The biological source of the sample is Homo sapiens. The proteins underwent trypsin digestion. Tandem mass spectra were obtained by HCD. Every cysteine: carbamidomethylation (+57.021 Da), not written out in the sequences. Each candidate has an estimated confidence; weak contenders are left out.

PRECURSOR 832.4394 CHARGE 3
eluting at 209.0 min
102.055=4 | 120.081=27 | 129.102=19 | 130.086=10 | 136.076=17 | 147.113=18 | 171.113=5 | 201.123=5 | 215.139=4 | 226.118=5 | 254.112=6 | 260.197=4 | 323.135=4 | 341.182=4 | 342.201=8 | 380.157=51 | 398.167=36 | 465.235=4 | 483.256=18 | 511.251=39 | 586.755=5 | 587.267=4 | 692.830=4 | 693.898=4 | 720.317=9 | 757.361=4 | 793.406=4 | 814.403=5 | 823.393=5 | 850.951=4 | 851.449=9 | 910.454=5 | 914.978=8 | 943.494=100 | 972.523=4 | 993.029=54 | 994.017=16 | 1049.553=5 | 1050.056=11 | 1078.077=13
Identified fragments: 943.494 = y17^2 | 993.029 = y18^2 | 380.157 = b5-H2O | 511.251 = b6 | 398.167 = b5 | 129.102 = y1-H2O | 147.113 = y1 | 483.256 = a6 | 1078.077 = y20^2 | 130.086 = y1-NH3 | 914.978 = y16^2 | 342.201 = int(IVE) | 254.112 = b3 | 171.113 = int(GL) | 226.118 = a3 | 260.197 = y2 | 323.135 = b4-H2O | 102.055 = E immonium | 850.951 = y15^2 | 693.898 = y12^2
Top hit: [-17.0265]-QAASGLVGQENAREACGVIVELIK 90%
Modified residues: cyclisation to pyroglutamate on the N-terminus
Molecular formula: C106H179N31O36S
Theoretical neutral mass: 2494.2850 Da
Matched intensity: 73%
Bonds covered: 10 of 23
Protein: RuvB-like 1 (RUVBL1, Q9Y265)
Position in protein: 34-57
Taxon: Homo sapiens